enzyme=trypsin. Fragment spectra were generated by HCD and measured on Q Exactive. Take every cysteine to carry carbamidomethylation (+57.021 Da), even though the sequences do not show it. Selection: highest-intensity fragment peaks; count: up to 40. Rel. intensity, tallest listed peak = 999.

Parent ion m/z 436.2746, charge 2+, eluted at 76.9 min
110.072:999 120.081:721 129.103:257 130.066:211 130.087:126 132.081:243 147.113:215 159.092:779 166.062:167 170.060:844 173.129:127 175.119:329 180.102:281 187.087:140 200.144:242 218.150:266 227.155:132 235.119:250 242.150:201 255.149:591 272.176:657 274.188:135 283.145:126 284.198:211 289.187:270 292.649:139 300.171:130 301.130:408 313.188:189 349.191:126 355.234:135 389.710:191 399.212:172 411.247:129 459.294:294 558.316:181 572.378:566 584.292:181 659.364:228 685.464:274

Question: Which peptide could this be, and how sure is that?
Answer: WLLGLAAK
Reliability: secure

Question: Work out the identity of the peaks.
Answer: {"y1-18": 129.10, "y1-17": 130.09, "y1": 147.11, "Imm-W": 159.09, "y2": 218.15, "internal GLA": 242.15, "a2": 272.18, "internal LLG": 284.20, "y3": 289.19, "b2": 300.17, "internal GLAA": 313.19, "internal LGLA": 355.23, "y5": 459.29, "y6": 572.38, "y7": 685.46}

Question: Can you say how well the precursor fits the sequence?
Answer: That is an error of +2.2 ppm, since the calculated m/z is 436.2736.

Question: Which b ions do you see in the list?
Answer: b2.